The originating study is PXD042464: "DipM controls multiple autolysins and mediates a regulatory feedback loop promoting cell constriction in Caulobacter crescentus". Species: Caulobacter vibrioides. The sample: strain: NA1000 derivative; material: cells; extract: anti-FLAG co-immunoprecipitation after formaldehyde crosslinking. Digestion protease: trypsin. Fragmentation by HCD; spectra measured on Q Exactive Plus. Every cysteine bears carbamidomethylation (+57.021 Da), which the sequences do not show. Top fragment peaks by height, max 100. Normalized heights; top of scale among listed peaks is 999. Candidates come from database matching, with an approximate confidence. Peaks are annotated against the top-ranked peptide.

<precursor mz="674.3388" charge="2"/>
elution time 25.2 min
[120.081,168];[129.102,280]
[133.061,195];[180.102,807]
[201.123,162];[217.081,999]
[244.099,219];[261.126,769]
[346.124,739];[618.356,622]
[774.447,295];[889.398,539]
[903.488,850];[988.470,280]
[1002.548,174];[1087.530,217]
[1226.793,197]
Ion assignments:
| m/z | ion |
|---|---|
| 618.356 | y6 |
| 774.447 | y8 |
| 903.488 | y9 |
| 1002.548 | y10 |
| 217.081 | b2 |
| 346.124 | b3 |
| 201.123 | int. VT |
Sequence: TDEVEGVVVTGSR (high)
Formula: C55H94N16O23
Mass error: -3.5 ppm
Matched intensity: 51%
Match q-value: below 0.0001
Protein's organism: Caulobacter vibrioides
Residues the ladder does not order: T1-D2, G6-V7, V8-R13